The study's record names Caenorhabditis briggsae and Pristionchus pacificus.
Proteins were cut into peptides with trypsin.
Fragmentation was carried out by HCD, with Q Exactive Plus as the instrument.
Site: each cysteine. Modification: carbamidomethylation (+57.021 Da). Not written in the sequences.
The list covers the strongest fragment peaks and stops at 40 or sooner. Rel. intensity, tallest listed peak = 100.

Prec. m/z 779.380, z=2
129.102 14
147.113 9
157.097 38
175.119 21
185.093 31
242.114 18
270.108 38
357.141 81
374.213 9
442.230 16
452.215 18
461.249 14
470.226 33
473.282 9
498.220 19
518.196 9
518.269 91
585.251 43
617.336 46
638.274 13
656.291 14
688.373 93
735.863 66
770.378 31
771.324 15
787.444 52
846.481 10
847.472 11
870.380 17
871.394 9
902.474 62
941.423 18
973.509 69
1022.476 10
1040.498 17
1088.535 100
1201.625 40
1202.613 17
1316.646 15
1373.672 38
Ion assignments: 157.097 a2, 175.119 y1, 185.093 b2, 242.114 b3, 270.108 int. PGD, 357.141 b4, 374.213 y3, 442.230 a5, 452.215 b5-18, 461.249 y4, 470.226 b5, 498.220 int. PGDLD, 518.269 y5, 585.251 b6, 617.336 y6, 638.274 b7-18, 656.291 b7, 688.373 y7, 735.863 y15^2+, 770.378 precursor-18^2+, 771.324 b8, 787.444 y8, 870.380 b9, 902.474 y9, 941.423 b10, 973.509 y10, 1022.476 b11-18, 1040.498 b11, 1088.535 y11, 1201.625 y12, 1316.646 y13, 1373.672 y14
Suggested sequence: SPGDLDADVAVGSAQR
Estimated probability: 0.99
Modified residues: none
Bond coverage: 14 of 15
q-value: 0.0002
Precursor neutral mass: 1556.745 Da
Residues the ladder does not order: A14-Q15